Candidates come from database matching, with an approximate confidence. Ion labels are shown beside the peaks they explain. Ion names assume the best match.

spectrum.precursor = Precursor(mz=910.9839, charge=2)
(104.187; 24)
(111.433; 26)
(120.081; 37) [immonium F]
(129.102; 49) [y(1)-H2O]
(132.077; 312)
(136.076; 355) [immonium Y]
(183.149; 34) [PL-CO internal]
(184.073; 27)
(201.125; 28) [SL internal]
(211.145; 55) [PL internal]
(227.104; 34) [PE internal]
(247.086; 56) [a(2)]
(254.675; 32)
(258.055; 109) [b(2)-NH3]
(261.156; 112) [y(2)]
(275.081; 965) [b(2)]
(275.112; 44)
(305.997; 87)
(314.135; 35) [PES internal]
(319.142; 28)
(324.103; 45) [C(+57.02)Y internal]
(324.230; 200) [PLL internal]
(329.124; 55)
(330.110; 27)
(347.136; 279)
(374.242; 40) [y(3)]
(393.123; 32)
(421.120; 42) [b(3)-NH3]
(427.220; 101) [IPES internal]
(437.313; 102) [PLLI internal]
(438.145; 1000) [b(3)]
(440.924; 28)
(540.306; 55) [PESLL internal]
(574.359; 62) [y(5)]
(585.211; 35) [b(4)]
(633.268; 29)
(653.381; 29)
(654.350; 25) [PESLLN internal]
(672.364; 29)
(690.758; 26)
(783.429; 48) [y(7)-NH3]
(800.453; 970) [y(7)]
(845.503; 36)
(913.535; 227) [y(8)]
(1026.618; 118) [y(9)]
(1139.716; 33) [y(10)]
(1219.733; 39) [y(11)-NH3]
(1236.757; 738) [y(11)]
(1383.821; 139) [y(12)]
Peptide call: NC(+57.02)YFPLLIPESLLNK
Estimated confidence: 99%
Mods: carbamidomethylation on C2 | Elemental formula: C85H133N19O23S | Calculated monoisotopic mass: 1819.9542 Da | Precursor error: -0.5 ppm | Backbone bonds with an ion: 10 of 14 | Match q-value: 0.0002 | Source protein: Proline--tRNA ligase 2 (proS2, Q18CD7) | Residues: 70-84 | Measured neutral mass: 1819.953 Da

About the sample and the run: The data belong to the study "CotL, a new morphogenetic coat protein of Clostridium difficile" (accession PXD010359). The sample is from Clostridioides difficile 630. Sample details: strain: 630; material: spores; extract: total spore proteins, urea 8 M. Cleavage enzyme: trypsin. Acquired on Q Exactive HF with HCD.